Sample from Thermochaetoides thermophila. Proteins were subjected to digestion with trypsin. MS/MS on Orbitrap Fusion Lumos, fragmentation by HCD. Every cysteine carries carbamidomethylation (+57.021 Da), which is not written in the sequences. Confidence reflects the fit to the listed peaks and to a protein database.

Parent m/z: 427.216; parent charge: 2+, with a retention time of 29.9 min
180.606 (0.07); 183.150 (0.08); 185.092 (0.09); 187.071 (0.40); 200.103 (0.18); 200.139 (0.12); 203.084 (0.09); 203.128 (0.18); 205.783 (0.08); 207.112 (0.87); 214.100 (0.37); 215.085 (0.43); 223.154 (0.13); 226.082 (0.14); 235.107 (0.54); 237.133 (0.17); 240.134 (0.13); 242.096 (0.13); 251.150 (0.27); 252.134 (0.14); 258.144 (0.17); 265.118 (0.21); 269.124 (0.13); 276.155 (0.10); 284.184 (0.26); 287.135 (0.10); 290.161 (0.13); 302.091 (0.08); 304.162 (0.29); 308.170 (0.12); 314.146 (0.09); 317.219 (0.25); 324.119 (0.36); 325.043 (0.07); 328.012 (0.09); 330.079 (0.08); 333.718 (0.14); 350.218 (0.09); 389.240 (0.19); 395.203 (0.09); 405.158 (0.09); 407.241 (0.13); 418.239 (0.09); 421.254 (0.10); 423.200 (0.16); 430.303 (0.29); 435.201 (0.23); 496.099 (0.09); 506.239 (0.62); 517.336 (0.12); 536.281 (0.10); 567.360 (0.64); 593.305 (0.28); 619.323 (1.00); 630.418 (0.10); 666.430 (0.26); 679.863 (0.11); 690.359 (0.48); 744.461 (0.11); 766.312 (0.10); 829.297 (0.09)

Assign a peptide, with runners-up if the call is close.
YALAMER
Probability correct: 0.99

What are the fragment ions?
| m/z | ion |
|---|---|
| 207.11 | a2 |
| 235.11 | b2 |
| 287.14 | y2-NH3 |
| 304.16 | y2 |
| 435.20 | y3 |
| 506.24 | y4 |
| 619.32 | y5 |
| 690.36 | y6 |
Likely also present: DAVHLGLK (2+, m/z 426.75): b2 187.07, y3 317.22, b4 423.20, y4 430.30, b5 536.28, y5 567.36, b6 593.31, y6 666.43